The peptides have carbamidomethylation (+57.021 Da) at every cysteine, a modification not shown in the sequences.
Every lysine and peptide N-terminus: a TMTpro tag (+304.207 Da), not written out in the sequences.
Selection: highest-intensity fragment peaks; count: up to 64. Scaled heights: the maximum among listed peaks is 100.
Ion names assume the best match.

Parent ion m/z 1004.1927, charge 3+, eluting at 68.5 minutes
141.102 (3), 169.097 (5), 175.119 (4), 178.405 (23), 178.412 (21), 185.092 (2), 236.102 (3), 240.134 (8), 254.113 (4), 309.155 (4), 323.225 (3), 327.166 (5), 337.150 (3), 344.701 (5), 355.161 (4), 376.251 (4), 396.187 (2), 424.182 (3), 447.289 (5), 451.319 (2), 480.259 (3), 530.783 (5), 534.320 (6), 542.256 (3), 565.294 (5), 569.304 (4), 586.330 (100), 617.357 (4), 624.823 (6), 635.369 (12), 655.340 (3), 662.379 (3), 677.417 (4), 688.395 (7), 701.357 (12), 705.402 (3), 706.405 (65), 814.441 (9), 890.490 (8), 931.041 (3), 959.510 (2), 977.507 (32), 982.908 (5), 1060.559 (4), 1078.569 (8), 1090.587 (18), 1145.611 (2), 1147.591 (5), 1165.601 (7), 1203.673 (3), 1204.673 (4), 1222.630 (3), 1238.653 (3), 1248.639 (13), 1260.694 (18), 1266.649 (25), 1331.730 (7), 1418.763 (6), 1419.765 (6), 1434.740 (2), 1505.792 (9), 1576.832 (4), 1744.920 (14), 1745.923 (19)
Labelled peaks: 141.102 (internal-AP-CO), 169.097 (internal-AP), 175.119 (y1), 185.092 (internal-PS), 240.134 (internal-PAA), 327.166 (internal-PAAS), 376.251 (b1), 447.289 (b2), 534.320 (b3), 569.304 (y5-NH3), 586.330 (y5), 617.357 (b4-H2O), 635.369 (b4), 688.395 (b5-H2O), 701.357 (y6), 706.405 (b5), 814.441 (y7), 890.490 (b7), 959.510 (b8-H2O), 1060.559 (b9-H2O), 1078.569 (b9), 1090.587 (y9), 1147.591 (b10-H2O), 1165.601 (b10), 1203.673 (y10), 1204.673 (y10 iso1), 1238.653 (a11), 1248.639 (b11-H2O), 1260.694 (y11), 1266.649 (b11), 1331.730 (y12), 1418.763 (y13), 1419.765 (y13 iso1), 1434.740 (b13), 1505.792 (precursor 2+), 1576.832 (y15), 1744.920 (y17), 1745.923 (y17 iso1)
Match: AASTAPSSTSTPAASSAGLIYIDPSNLR, 99%
Chemical formula: C123[13C]7H213N33[15N]2O46
Monoisotopic mass: 3009.5579 Da
Error: -0.6 ppm
Explained intensity: 74%
Species: Homo sapiens
Precursor neutral mass: 3009.556 Da
Residues whose order the peaks leave open: P6-S7, S8-T9, P12-A13, A14-S15, I20-Y21, P24-L27

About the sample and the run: Taxon: Homo sapiens. Recorded for this sample: strain: HCT116; material: cell lysate; extract: soluble fraction after 48-58 °C heat gradient; multiplexed treatments: water control, O-acetyl-ADP-ribose, ADP-ribose, nicotinamide, NAD, AMP (1 mM each). Protein cleavage by trypsin. Which instrument and fragmentation? Orbitrap Fusion Lumos and HCD.